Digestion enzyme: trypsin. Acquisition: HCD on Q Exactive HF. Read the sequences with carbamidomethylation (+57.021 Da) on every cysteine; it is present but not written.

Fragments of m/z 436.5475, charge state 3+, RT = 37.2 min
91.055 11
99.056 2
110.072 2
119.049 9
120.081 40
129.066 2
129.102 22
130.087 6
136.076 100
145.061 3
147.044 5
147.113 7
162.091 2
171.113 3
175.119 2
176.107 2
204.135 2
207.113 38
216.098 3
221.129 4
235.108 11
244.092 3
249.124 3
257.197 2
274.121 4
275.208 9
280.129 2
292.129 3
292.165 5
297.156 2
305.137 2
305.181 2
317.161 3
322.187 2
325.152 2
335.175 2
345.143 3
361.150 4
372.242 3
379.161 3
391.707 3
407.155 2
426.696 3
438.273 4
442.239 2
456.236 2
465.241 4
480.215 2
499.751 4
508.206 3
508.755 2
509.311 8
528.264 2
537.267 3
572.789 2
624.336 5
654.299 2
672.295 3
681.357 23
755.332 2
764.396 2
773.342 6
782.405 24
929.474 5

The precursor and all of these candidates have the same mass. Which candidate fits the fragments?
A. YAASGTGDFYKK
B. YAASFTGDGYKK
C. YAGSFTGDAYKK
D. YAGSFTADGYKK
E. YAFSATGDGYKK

Answer: C (YAGSFTGDAYKK). Ion matches (b and y): 6 for A, 6 for B, 16 for C, 14 for D and 6 for E.

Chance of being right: 99%
What each peak is:
y1: 147.113
y2: 275.208
y3: 438.273
y4: 509.311
y5: 624.336
y6: 681.357
y7: 782.405
y7++: 391.707
y8: 929.474
y8++: 465.241
y9++: 508.755
y10++: 537.267
y11++: 572.789
b2: 235.108
b3: 292.129
b4: 379.161
y1-H2O: 129.102
y1-NH3: 130.087
y2-H2O: 257.197
y7-H2O: 764.396
y8-H2O++: 456.236
y9-H2O++: 499.751
y10-H2O++: 528.264
b3-H2O: 274.121
b4-H2O: 361.150
a2: 207.113
int. AG: 129.066
int. GS: 145.061
int. AGS: 216.098
int. FT-CO: 221.129
int. GDA: 244.092
int. FT: 249.124
int. YK: 292.165
int. TGDA: 345.143
int. GDAY: 407.155
imm F: 120.081
imm Y: 136.076